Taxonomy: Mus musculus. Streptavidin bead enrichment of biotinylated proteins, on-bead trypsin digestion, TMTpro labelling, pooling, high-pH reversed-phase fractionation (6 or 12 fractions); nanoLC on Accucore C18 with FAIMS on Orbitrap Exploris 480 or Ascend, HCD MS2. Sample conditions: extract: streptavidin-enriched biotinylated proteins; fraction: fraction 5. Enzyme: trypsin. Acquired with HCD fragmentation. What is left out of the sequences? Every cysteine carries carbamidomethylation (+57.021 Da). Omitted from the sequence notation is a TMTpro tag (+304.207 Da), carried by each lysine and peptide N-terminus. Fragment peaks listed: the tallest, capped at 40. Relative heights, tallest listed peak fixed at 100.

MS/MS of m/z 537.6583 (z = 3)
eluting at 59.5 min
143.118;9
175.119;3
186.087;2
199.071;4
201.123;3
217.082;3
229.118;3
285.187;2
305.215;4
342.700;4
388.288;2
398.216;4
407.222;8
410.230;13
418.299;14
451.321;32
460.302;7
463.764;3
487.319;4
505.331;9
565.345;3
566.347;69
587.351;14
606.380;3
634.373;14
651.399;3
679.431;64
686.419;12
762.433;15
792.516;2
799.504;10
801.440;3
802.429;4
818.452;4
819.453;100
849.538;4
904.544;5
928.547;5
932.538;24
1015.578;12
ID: LSEQGILDK
Conf.: very high, 99%
Monoisotopic mass: 1609.9536 Da; Intensity explained: 76%
Fragment assignments:
451.321 y1
566.347 y2
679.431 y3
792.516 y4
849.538 y5
418.299 b1
505.331 b2
634.373 b3
762.433 b4
819.453 b5
932.538 b6
487.319 b2-H2O
801.440 b5-H2O
802.429 b5-NH3
606.380 a3
904.544 a6
186.087 internal QG
199.071 internal SE-H2O
201.123 internal LD-CO
217.082 internal SE
229.118 internal LD
305.215 whole tag